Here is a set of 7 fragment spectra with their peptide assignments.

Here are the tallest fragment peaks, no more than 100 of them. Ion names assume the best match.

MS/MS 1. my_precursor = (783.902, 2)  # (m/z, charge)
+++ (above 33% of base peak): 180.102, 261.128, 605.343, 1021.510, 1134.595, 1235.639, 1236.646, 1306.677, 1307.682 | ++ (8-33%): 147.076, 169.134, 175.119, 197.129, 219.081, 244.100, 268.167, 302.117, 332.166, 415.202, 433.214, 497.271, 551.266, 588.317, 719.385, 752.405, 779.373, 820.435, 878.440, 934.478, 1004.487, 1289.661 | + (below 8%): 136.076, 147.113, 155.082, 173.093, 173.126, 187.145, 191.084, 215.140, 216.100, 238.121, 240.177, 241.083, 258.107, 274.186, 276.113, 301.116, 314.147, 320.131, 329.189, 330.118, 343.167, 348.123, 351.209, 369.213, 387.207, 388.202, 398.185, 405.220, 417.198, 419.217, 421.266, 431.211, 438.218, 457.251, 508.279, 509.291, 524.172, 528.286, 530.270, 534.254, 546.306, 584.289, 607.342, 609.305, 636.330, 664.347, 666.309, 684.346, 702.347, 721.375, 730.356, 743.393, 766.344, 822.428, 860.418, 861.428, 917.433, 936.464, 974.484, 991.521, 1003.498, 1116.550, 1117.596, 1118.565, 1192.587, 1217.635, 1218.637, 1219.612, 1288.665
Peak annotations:
  155.08 int. AT-18
  173.09 int. AT
  175.12 y1
  187.15 int. TL-28
  191.08 int. M[+15.9949]A-28
  197.13 b2-64
  215.14 int. TL
  216.10 int. NT
  219.08 int. M[+15.9949]A
  261.13 b2
  268.17 b3-64
  274.19 y2
  302.12 int. M[+15.9949]AT-18
  320.13 int. M[+15.9949]AT
  332.17 b3
  369.21 b4-64
  405.22 a4
  415.20 b4-18
  433.21 b4
  528.29 b5-18
  588.32 y5-17
  605.34 y5
  719.39 y6
  730.36 b7-17
  820.44 y7
  934.48 y8
  1003.50 y9-18
  1004.49 y9-17
  1021.51 y9
  1134.60 y10
  1217.64 y11-18
  1235.64 y11
  1236.65 y11 13C
  1288.67 y12-18
  1289.66 y12-17
  1306.68 y12
  1307.68 y12 13C
Putative peptide: LM[+15.9949]ATLSNTNPSFVR
Match confidence: 99%
Lower-ranked matches: none in contention
Modifications: oxidation on M2 | Elemental formula: C67H111N19O22S | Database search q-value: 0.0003 | Residues whose order the peaks leave open: L1-M2, P10-F12

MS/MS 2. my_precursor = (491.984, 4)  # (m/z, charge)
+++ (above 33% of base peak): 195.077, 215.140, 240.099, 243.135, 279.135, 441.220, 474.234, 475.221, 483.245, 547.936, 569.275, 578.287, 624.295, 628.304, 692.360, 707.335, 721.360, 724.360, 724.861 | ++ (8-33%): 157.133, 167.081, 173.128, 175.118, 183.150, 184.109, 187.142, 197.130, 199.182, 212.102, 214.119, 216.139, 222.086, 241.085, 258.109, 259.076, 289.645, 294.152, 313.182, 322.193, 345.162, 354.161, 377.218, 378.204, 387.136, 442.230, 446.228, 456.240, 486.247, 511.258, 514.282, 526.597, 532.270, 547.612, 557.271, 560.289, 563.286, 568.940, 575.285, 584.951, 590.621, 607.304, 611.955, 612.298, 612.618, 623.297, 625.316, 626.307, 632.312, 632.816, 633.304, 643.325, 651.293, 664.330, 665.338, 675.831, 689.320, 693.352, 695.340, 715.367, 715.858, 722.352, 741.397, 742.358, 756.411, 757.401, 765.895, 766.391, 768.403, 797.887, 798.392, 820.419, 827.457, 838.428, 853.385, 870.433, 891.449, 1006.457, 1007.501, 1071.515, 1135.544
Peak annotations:
  215.14 a2
  243.14 b2
  289.65 y4(2+)
  294.15 y2
  345.16 y5-18(2+)
  354.16 y5(2+)
  441.22 y3
  446.23 y7(2+)
  483.25 y12(3+)
  514.28 y4-64
  578.29 y4
  623.30 y10-18(2+)
  628.30 int. PSKEDA
  632.31 y10(2+)
  632.82 y10(2+) 13C
  643.33 y5-64
  675.83 y11(2+)
  689.32 y5-18
  692.36 y12-64(2+)
  707.34 y5
  724.36 y12(2+)
  724.86 y12(2+) 13C
  756.41 y6-64
  797.89 y13(2+)
  798.39 y13(2+) 13C
  820.42 y6
  853.39 y14-17(2+)
  891.45 y7
  1071.52 y9-64
Putative peptide: LEQM[+15.9949]PSKEDAIEHFM[+15.9949]K
Match confidence: 99%
Lower-ranked matches: none in contention
Modifications: oxidation on M4 and oxidation on M15 | Elemental formula: C84H133N21O29S2 | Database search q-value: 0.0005 | Residues whose order the peaks leave open: L1-E2, K7-D9, M15-K16

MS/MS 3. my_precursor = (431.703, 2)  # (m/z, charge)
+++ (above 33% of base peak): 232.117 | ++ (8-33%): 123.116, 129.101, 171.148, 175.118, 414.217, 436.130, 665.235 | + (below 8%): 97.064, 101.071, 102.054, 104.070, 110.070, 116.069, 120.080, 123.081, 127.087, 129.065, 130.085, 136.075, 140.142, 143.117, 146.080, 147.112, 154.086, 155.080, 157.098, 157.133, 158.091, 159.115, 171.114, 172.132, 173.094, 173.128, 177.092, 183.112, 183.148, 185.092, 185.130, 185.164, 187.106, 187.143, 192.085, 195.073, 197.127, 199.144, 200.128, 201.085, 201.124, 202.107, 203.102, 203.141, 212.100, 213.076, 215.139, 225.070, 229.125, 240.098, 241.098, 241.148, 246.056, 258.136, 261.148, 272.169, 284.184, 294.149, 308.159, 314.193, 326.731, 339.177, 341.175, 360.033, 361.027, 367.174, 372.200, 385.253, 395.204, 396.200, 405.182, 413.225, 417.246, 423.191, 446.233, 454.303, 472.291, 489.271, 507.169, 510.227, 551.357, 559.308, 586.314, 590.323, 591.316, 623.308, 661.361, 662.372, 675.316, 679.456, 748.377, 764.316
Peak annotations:
  101.07 imm Q
  102.05 imm E
  129.10 y1-18
  130.09 y1-17
  147.11 y1
  212.10 a2
  240.10 b2
  294.15 y2
  405.18 y3-18
  423.19 y3
  510.23 y4
  559.31 y5-64
  623.31 y5
Putative peptide: [-17.0265]-QQLSEM[+15.9949]K
Match confidence: 90%
Lower-ranked matches: none in contention
Modifications: cyclisation to pyroglutamate on the N-terminus and oxidation on M6 | Elemental formula: C35H59N9O14S | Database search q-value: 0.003 | Residues whose order the peaks leave open: Q1-Q2

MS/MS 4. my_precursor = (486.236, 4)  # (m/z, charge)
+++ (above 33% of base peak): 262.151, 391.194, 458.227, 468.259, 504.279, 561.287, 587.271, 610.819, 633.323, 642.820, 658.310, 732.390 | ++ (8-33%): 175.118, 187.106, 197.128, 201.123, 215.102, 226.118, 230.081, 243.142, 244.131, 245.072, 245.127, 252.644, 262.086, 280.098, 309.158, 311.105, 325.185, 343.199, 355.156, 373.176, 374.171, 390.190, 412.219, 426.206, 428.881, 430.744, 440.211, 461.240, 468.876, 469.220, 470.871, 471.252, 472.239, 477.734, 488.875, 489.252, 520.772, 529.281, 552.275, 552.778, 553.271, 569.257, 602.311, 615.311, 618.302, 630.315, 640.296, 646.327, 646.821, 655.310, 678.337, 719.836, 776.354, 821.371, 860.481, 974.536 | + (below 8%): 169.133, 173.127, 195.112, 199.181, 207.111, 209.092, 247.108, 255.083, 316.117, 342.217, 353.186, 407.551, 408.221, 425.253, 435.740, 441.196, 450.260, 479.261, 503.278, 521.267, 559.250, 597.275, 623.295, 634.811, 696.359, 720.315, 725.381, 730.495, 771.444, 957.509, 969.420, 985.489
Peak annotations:
  175.12 y1
  215.10 int. DV
  226.12 b2-18
  244.13 b2
  245.13 y2-17
  252.64 y4(2+)
  262.09 int. M[+15.9949]N
  262.15 y2
  311.11 int. YM[+15.9949]
  316.12 int. DEA
  325.19 b3-18
  342.22 int. NKV
  343.20 b3
  374.17 y3-17
  391.19 y3
  428.88 y10(3+)
  430.74 y7(2+)
  440.21 b4-18
  441.20 b4-17
  458.23 b4
  479.26 y8-17(2+)
  489.25 int. M[+15.9949]NKV
  504.28 y4
  552.28 y9-18(2+)
  552.78 y9-17(2+)
  561.29 y9(2+)
  569.26 b5-18
  587.27 b5
  610.82 y10-64(2+)
  615.31 y5-18
  630.32 a6
  633.32 y5
  640.30 b6-18
  642.82 y10(2+)
  655.31 b11(2+)
  658.31 b6
  678.34 y11(2+)
  719.84 b12(2+)
  732.39 y6
  821.37 b7
  860.48 y7
  957.51 y8-17
  974.54 y8
Putative peptide: KDVDEAYM[+15.9949]NKVELESR
Match confidence: 99%
Lower-ranked matches: none in contention
Modifications: oxidation on M8 | Elemental formula: C81H132N22O31S | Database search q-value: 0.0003 | Residues whose order the peaks leave open: K1-D2

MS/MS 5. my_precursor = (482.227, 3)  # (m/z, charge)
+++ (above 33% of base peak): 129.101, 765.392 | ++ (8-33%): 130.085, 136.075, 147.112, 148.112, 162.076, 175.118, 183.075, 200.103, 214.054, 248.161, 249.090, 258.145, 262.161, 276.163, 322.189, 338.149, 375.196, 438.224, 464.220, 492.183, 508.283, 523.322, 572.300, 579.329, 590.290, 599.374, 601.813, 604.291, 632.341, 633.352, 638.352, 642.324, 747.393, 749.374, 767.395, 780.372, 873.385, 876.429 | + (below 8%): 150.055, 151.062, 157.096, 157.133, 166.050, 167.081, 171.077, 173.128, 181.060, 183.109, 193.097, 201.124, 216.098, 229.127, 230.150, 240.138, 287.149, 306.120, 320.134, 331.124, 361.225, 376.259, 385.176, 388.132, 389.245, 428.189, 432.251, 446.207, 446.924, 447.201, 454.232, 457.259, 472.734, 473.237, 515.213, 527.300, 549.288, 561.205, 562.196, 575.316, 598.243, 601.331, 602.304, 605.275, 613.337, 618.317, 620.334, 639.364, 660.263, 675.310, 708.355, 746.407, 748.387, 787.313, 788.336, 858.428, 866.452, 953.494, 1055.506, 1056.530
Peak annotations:
  129.10 y1-18
  130.09 y1-17
  147.11 y1
  230.15 y2-18
  248.16 y2
  249.09 b2
  262.16 y4(2+)
  331.12 int. QDS
  375.20 y6-18(2+)
  376.26 y3
  492.18 b4
  515.21 b5-64
  523.32 y4
  561.21 b5-18
  590.29 y10-17(2+)
  620.33 y5-18
  638.35 y5
  660.26 b6-18
  749.37 y6-18
  767.40 y6
  866.45 y7
  953.49 y8
Putative peptide: TM[+15.9949]QDSVEDFKTK
Match confidence: 99%
Lower-ranked matches: none in contention
Modifications: oxidation on M2 | Elemental formula: C60H97N15O24S | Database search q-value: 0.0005 | Residues whose order the peaks leave open: T1-M2, Q3-D4

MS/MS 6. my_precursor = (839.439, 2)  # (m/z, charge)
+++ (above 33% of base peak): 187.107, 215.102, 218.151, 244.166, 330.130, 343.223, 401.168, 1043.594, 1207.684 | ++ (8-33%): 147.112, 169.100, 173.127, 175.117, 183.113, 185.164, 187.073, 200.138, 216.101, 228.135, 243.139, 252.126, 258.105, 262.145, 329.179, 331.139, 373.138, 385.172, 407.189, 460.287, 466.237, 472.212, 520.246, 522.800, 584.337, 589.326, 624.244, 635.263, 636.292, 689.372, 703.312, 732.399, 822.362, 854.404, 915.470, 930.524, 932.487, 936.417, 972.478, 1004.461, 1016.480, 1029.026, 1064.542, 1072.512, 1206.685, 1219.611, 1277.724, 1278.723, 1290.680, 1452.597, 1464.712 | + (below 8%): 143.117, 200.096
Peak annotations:
  147.11 y1
  187.07 int. DA
  187.11 a2
  200.14 y2-18
  215.10 b2
  218.15 y2
  228.14 int. LN
  329.18 y3-18
  330.13 b3
  401.17 b4
  472.21 b5
  589.33 y5
  635.26 b6
  732.40 y13(2+)
  930.52 y8
  972.48 b9-18
  1043.59 y9
  1072.51 b10-17
  1206.69 y10
  1207.68 y10 13C
  1277.72 y11
  1278.72 y11 13C
Putative peptide: DVDAAYLNKVELEAK
Match confidence: 99%
Lower-ranked matches: none in contention
Modifications: none | Elemental formula: C74H120N18O26 | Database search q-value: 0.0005 | Residues whose order the peaks leave open: D1-V2, N8-V10, E11-E13

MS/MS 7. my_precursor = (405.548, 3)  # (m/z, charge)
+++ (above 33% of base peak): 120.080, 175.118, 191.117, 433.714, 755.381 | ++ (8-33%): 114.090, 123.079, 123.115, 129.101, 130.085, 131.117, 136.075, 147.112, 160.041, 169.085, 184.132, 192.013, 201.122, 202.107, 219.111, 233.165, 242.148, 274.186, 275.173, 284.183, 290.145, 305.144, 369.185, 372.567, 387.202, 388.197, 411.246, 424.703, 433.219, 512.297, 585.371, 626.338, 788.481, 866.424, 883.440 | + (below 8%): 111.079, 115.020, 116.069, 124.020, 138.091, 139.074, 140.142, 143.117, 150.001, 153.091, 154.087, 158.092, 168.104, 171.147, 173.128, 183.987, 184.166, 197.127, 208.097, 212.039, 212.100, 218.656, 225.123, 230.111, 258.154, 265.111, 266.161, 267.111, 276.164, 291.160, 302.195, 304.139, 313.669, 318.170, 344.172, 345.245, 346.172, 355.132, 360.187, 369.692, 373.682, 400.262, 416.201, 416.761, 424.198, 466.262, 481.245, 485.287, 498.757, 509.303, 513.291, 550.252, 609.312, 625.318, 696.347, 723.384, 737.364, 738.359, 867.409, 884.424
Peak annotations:
  120.08 imm F
  158.09 y1-17
  175.12 y1
  191.12 a2
  219.11 b2
  242.15 int. LQ
  274.19 y2
  313.67 y5(2+)
  369.19 y6-18(2+)
  411.25 y3
  433.22 y7-18(2+)
  433.71 y7-17(2+)
  498.76 y8(2+)
  512.30 y4
  609.31 y5-17
  626.34 y5
  737.36 y6-18
  738.36 y6-17
  755.38 y6
  866.42 y7-17
  883.44 y7
Putative peptide: AFLQENTHVR
Match confidence: 99%
Lower-ranked matches: none in contention
Modifications: none | Elemental formula: C53H83N17O16 | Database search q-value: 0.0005 | Residues whose order the peaks leave open: A1-F2

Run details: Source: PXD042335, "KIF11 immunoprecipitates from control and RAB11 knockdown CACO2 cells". Material from Homo sapiens was analysed. The study maps proteins associated with the motor protein KIF11 in intestinal epithelial Caco2 cells with or without RAB11 knockdown. KIF11 was immunoprecipitated from control and RAB11 knockdown cells, and no-antibody immunoprecipitations served as background controls. The sample: strain: Caco2; material: cell lysate immunoprecipitate. Proteolysis was carried out with trypsin. Spectra were recorded on Q Exactive HF using HCD fragmentation.